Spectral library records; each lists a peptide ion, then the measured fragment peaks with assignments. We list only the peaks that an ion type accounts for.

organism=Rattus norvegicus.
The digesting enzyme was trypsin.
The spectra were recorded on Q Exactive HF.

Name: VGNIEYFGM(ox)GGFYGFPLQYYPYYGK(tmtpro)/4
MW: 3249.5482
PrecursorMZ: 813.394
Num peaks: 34
120.081 503 imm. F
136.076 999 imm. Y
183.149 108 int. PL-CO
211.144 89 int. PL
233.129 188 int. YP-CO
261.123 115 int. YP
264.135 32 int. QY-CO
271.140 86 b3
292.129 33 int. QY
339.203 350 int. PLQ
356.229 56 a4
384.225 29 b4
424.186 41 int. YYP
451.320 165 y1
455.193 31 int. QYY
502.267 126 int. PLQY
508.342 563 y2
513.267 41 b5
659.304 29 b6-NH3
665.330 86 int. PLQYY
671.406 531 y3
676.331 48 b6
806.376 33 b7-NH3
823.399 45 b7
834.469 172 y4
880.422 36 b8
931.521 840 y5
1027.456 32 b9
1094.585 143 y6
1141.500 72 b11
1257.649 42 y7
1288.569 74 b12
1508.653 53 b14
1655.722 31 b15
Match confidence: 99%

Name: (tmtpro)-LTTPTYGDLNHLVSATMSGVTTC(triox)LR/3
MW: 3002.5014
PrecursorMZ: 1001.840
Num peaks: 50
110.071 146 imm. H
158.092 32 y1-NH3
175.119 999 y1
288.203 481 y2
305.214 14 whole tag
390.303 15 a1
418.298 71 b1
439.197 68 y3
519.346 42 b2
534.219 17 int. PTYGD
540.244 26 y4
602.383 20 b3-H2O
620.394 115 b3
641.292 26 y5
750.395 14 b11-H2O^2
818.495 44 b5
963.548 16 b6-H2O
981.557 39 b6
1038.580 16 b7
1153.606 103 b8
1266.691 51 b9
1380.733 152 b10
1489.797 119 a11
1500.772 25 b11-NH3
1517.791 344 b11
1602.881 56 a12
1613.852 30 b12-NH3
1630.875 265 b12
1701.948 25 a13
1712.922 27 b13-NH3
1729.943 271 b13
1798.964 97 b14-H2O
1816.975 72 b14
1870.001 86 b15-H2O
1888.013 52 b15
1971.049 126 b16-H2O
1989.062 60 b16
2102.091 40 b17-H2O
2120.101 31 b17
2189.122 39 b18-H2O
2207.132 41 b18
2246.143 66 b19-H2O
2264.155 80 b19
2335.228 38 a20
2345.209 19 b20-H2O
2363.223 84 b20
2446.260 46 b21-H2O
2464.271 26 b21
2547.310 35 b22-H2O
2565.319 21 b22
Match confidence: 90%

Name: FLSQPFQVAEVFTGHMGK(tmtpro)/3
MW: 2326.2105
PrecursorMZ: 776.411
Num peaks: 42
110.071 135 imm. H
120.081 999 imm. F
198.087 43 int. SQ-H2O
200.139 57 int. QV-CO
201.087 49 int. AE
201.123 42 int. LS
216.098 188 int. SQ
217.133 248 int. PF-CO
228.134 49 int. QV
233.165 933 a2
245.128 215 int. PF
261.159 599 b2
276.134 130 int. FQ
300.155 86 int. VAE
330.181 135 b3-H2O
348.192 128 b3
373.188 716 int. QPF
428.213 47 int. QVAE
451.320 109 y1
458.240 45 b4-H2O
472.255 204 int. PFQV
508.341 616 y2
543.294 104 int. PFQVA
639.382 609 y3
672.337 239 int. PFQVAE
795.424 41 y12-H2O^2
833.462 547 y5
934.509 547 y6
1025.528 40 y16-NH3^2
1063.568 56 y7-H2O
1081.579 787 y7
1180.646 423 y8
1291.679 86 y9-H2O
1309.689 333 y9
1362.717 57 y10-H2O
1380.726 799 y10
1479.796 433 y11
1590.830 211 y12-NH3
1607.854 201 y12
1754.921 165 y13
1851.975 473 y14
1962.019 116 y15-H2O
Match confidence: 99%